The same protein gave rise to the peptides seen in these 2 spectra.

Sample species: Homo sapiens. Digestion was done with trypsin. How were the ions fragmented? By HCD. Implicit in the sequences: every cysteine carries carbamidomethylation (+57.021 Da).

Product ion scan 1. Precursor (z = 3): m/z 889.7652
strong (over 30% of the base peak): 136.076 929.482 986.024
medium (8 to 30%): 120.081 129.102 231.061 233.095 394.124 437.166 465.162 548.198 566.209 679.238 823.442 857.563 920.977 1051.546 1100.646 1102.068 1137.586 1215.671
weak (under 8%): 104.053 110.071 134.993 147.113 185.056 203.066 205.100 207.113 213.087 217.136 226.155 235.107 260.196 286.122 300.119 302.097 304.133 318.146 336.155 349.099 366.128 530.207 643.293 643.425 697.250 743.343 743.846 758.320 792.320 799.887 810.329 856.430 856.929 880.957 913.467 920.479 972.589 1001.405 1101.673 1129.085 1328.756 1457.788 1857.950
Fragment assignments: y1 +K at 147.113; y2 +I at 260.196; y5 +NRI at 643.425; y7 +TI at 857.563; y8 +D at 972.589; y9 +Q at 1100.646; y10 +D at 1215.671; y11 +I at 1328.756; y12 +E at 1457.788; y14++ +ST at 823.442; y15++ +D at 880.957; y16 +P at 1857.950; y16++ at 929.482; y17++ +L at 986.024; y18++ +M at 1051.546; y19++ +T at 1102.068; y20++ +A at 1137.586; b2 +N[Deamidated]D at 231.061; b3 +Y at 394.124; b4 +A at 465.162; b5 +T at 566.209; b6 +M at 697.250; b7 +L at 810.329; y1-H2O at 129.102; y16-H2O++ at 920.479; y16-NH3++ at 920.977; b5-H2O at 548.198; b6-H2O at 679.238; b7-H2O at 792.320; a2 at 203.066; a3 at 366.128; a4 at 437.166; int. TM-CO at 205.100; int. YA-CO at 207.113; int. PD at 213.087; int. TM at 233.095; int. YA at 235.107; int. ATM-H2O at 286.122; int. PDS at 300.119; int. ATM at 304.133; int. YAT-H2O at 318.146; int. YAT at 336.155; int. PDSTE at 530.207; int. PDSTEI at 643.293; immonium M at 104.053; immonium Y at 136.076
Assignment: N[Deamidated]DYATMLPDSTEIDQDTINRIIK (prob. 99%)

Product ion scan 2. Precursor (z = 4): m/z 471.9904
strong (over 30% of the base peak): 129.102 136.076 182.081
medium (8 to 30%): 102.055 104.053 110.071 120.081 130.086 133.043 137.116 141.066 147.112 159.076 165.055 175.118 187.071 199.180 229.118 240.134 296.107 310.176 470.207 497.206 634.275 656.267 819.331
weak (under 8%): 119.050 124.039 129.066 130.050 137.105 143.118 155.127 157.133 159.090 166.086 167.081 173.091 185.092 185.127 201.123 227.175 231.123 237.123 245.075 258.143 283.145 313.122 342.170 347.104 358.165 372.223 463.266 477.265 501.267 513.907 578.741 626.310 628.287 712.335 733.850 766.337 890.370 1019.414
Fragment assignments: y1 +K at 147.112; y2 +Y at 310.176; y3 +C at 470.207; y5 +GE at 656.267; y6 +Y at 819.331; y7 +A at 890.370; y8 +E at 1019.414; y9++ +H at 578.741; b2 +II at 227.175; y1-H2O at 129.102; y1-NH3 at 130.086; y10-NH3++ at 634.275; a2 at 199.180; int. GEC at 347.104; immonium E at 102.055; immonium M at 104.053; immonium H at 110.071; immonium C(cam) at 133.043; immonium Y at 136.076
Assignment: IIKVM[Oxidation]KHEAYGECYK (prob. 99%)

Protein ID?
Collagen alpha-2(VI) chain (COL6A2, P12110).

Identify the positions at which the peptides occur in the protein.
NDYATMLPDSTEIDQDTINRIIK (214-236), IIKVMKHEAYGECYK (234-248).

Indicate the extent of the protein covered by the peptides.
The covered part amounts to 35 of 1019 residues (3%).